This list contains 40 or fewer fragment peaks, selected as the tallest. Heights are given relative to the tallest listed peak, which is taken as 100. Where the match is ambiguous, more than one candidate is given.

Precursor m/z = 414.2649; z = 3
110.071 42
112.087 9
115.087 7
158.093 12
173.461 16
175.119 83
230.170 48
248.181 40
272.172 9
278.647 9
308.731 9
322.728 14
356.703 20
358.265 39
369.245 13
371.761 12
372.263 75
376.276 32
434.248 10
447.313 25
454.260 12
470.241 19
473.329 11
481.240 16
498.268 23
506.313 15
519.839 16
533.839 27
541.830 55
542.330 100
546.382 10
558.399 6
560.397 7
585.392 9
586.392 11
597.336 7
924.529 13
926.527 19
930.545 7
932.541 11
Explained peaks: 175.12: y1 | 498.27: y4 | 597.34: y5 | 322.73: b2^2 | 372.26: b3^2 | 533.84: b6^2 | 158.09: y1-NH3 | 481.24: y4-NH3 | 112.09: imm. R-NH3 | 230.17: tag ion
Call: [TMT6plex]-GK[TMT6plex]VPPER
Confidence: good
Lower-ranked matches: none in contention
Modified residues: a TMT 6/10/11-plex tag on the N-terminus and a TMT 6/10/11-plex tag on K2
Molecular formula: C50[13C]8H99N13[15N]2O14
Mass error: +1.9 ppm
Matched intensity: 34%
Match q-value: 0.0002
Protein match: Rab5 GDP/GTP exchange factor (RABGEF1, Q9UJ41)
Precursor neutral mass: 1239.773 Da
Order not fixed by the main ion series: G1-K2, P4-E6

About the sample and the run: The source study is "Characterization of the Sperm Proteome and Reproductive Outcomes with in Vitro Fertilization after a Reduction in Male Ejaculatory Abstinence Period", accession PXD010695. Taxonomy: Homo sapiens. Experimental condition: material: sperm from semen; clinical group: normal. The enzyme used for digestion was trypsin. Measured on Orbitrap Fusion (HCD).